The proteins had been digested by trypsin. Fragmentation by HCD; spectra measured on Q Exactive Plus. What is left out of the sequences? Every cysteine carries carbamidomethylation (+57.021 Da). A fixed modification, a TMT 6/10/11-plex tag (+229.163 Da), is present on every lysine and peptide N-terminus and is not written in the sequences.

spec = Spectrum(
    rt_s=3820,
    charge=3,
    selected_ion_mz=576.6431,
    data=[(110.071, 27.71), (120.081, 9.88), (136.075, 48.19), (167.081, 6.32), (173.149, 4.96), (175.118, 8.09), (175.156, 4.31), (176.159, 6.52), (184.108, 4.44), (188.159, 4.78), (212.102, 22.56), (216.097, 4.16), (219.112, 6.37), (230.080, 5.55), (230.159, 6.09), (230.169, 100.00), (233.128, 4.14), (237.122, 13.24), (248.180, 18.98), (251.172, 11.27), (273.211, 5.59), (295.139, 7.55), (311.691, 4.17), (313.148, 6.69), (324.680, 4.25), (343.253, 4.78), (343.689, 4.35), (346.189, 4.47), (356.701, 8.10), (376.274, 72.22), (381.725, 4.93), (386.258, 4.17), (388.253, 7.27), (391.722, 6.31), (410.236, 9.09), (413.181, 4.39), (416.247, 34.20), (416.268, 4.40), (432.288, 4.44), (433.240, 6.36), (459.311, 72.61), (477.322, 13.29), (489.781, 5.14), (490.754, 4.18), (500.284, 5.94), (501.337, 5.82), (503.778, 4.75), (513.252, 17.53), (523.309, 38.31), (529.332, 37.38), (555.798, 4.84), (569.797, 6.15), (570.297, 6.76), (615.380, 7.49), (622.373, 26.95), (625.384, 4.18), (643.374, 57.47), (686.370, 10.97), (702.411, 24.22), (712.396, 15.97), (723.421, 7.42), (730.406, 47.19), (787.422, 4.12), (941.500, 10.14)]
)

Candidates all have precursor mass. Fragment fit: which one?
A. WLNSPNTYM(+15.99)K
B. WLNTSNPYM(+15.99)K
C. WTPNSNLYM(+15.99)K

A
In terms of matched b and y ions, the counts are 10 for A, 7 for B and 5 for C.

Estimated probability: 0.99
Peak labels: 136.075: immonium Y | 184.108: int. PN-28 | 212.102: int. PN | 216.097: int. NT | 230.169: intact tag | 295.139: int. PNT-18 | 311.691: y3-64^2 | 313.148: int. PNT | 343.689: y3^2 | 376.274: y1 | 388.253: a1 | 416.247: b1 | 459.311: y2-64 | 490.754: y6-18^2 | 501.337: a2 | 523.309: y2 | 529.332: b2 | 615.380: a3 | 622.373: y3-64 | 643.374: b3 | 686.370: y3 | 702.411: a4 | 712.396: b4-18 | 723.421: y4-64 | 730.406: b4 | 787.422: y4 | 941.500: b6